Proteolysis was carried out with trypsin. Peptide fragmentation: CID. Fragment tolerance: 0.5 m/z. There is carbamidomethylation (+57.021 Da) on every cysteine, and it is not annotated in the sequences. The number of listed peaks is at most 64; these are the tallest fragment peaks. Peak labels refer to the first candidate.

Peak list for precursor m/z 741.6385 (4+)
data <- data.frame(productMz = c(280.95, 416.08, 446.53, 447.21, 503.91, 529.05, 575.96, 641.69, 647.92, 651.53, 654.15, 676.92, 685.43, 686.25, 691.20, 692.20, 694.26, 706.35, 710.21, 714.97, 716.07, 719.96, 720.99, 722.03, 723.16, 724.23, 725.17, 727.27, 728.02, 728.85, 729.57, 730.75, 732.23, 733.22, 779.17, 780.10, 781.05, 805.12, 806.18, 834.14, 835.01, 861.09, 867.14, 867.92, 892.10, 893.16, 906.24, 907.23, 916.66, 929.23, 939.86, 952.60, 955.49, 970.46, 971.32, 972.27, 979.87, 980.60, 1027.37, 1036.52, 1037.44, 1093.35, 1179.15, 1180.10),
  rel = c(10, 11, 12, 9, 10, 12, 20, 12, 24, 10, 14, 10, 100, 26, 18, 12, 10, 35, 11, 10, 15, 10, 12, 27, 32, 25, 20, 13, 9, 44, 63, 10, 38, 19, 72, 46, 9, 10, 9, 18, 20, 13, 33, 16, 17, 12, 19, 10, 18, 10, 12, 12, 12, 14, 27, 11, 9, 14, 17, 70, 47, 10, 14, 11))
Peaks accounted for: {"446.53": "y8^2", "694.26": "b7", "722.03": "y6", "728.85": "b20^3", "779.17": "y7", "780.10": "y7+i", "805.12": "b8-H2O", "835.01": "y15^2", "867.14": "b24^3", "892.10": "y8", "893.16": "y8+i", "929.23": "b17^2", "955.49": "y17^2", "979.87": "b18^2", "1027.37": "b19-H2O^2", "1036.52": "b19^2"}
Match: AASHITLECALQTHPNITLIGEEVFAK (90%)
Mods: only the fixed ones
Calculated monoisotopic mass: 2962.5222 Da
Explained intensity: 32%
Bond coverage: 9 of 26
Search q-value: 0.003